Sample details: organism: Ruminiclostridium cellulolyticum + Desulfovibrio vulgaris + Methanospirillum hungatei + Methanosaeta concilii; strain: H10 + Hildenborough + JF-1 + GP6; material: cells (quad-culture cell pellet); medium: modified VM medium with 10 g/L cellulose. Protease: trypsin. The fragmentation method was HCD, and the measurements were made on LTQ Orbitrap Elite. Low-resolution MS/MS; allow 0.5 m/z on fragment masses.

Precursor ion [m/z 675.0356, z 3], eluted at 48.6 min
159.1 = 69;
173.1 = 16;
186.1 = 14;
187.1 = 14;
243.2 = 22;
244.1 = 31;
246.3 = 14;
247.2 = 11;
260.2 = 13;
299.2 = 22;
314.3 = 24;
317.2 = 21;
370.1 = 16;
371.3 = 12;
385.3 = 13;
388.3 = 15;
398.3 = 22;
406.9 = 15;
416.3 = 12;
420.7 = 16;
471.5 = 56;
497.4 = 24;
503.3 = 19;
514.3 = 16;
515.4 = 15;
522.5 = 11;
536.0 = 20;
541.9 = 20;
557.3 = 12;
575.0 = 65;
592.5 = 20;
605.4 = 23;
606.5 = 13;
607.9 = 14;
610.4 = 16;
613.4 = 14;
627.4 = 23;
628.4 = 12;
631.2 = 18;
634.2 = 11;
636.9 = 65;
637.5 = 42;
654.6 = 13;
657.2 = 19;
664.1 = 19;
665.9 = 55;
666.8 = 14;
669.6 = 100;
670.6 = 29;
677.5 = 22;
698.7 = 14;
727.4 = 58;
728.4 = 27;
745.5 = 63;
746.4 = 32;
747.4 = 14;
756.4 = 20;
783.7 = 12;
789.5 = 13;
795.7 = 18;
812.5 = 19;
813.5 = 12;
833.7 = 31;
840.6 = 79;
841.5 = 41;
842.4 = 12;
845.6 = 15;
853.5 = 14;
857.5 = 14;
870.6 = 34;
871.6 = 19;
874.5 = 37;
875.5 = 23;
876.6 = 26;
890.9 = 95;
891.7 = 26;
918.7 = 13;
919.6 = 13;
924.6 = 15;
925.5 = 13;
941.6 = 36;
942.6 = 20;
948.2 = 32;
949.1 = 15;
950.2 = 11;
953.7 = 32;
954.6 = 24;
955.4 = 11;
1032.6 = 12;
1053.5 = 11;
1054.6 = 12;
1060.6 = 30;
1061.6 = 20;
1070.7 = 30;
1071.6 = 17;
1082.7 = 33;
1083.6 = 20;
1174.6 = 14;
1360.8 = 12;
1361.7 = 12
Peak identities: 159.1 [a2]; 244.1 [y2]; 314.3 [y5 2+]; 471.5 [y8 2+]; 497.4 [y4-NH3]; 514.3 [y4]; 536.0 [y9 2+]; 541.9 [b10 2+]; 575.0 [y15 3+]; 592.5 [y10 2+]; 610.4 [y5-NH3]; 627.4 [y5]; 628.4 [y5 iso1]; 636.9 [y17 3+]; 677.5 [y12 2+]; 727.4 [b7]; 728.4 [b7 iso1]; 756.4 [y6]; 783.7 [y14 2+]; 812.5 [a8]; 833.7 [b15 2+]; 840.6 [b8]; 841.5 [b8 iso1]; 853.5 [y7-NH3]; 870.6 [y7]; 871.6 [y7 iso1]; 890.9 [b16 2+]; 924.6 [y8-NH3]; 941.6 [y8]; 942.6 [y8 iso1]; 953.7 [b9]; 1070.7 [y9]; 1071.6 [y9 iso1]; 1082.7 [b10]; 1083.6 [b10 iso1]
Peptide: DADRIVGLLEANELRNPK 0.99
PTMs: none
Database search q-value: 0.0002
From protein: Septum site-determining protein MinD (Ccel_2558, B8I6C1)
Position in protein: 151-168
Observed mass: 2022.085 Da